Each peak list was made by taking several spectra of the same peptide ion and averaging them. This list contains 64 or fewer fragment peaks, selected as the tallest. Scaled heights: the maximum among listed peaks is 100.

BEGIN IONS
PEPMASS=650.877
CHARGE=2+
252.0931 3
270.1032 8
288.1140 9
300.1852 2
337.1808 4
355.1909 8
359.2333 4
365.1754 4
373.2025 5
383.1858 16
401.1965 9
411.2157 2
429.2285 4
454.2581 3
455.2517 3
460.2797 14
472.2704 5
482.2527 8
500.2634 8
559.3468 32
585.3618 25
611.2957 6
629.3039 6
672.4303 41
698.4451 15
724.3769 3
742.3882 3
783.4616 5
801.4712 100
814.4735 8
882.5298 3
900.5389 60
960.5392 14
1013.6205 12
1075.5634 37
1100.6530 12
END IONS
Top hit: EASLVEIVTAIR, probability 99%
Monoisotopic mass: 1299.7398 Da | Bond coverage: 8 of 11
Assignments: 270.1032 [b3-H2O], 288.1140 [b3], 300.1852 [int SLV], 359.2333 [y3], 373.2025 [a4], 383.1858 [b4-H2O], 401.1965 [b4], 429.2285 [int SLVE], 460.2797 [y4], 472.2704 [a5], 482.2527 [b5-H2O], 500.2634 [b5], 559.3468 [y5], 611.2957 [b6-H2O], 629.3039 [b6], 672.4303 [y6], 724.3769 [b7-H2O], 742.3882 [b7], 783.4616 [y7-H2O], 801.4712 [y7], 882.5298 [y8-H2O], 900.5389 [y8], 1013.6205 [y9], 1100.6530 [y10]

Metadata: The sample was taken from Zea mays. Ions fragmented via CID.